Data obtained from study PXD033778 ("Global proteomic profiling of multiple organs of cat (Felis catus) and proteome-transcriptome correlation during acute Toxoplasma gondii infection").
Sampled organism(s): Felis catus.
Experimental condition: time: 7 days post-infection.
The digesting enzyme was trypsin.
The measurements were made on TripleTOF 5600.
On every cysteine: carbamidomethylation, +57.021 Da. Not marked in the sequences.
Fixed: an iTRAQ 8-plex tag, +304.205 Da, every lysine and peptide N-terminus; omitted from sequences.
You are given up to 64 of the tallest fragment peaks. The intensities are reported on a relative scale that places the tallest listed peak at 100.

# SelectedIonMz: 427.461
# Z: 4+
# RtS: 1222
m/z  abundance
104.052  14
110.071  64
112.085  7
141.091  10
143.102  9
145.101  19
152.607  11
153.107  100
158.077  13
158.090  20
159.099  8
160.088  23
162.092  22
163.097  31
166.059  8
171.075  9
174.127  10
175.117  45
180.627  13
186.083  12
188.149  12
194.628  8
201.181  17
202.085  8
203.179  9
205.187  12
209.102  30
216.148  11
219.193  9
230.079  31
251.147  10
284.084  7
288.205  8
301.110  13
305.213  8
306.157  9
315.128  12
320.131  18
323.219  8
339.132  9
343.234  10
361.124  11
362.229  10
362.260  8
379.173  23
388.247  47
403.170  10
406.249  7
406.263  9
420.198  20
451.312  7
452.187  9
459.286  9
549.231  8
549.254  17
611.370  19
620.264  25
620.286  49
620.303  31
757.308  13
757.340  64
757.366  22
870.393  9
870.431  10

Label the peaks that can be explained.
175.117  y1
306.157  y2
420.198  y3
549.254  y4
620.286  y5
757.340  y6
379.173  y6++
870.431  y7
406.263  b1
158.090  y1-NH3
403.170  y3-NH3
459.286  b2-H2O
315.128  int. AEN
452.187  int. HAEN
104.052  immonium M
110.071  immonium H
112.085  immonium R-NH3
305.213  cleaved tag

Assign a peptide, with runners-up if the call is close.
#1 TANDMIHAENMR [99%]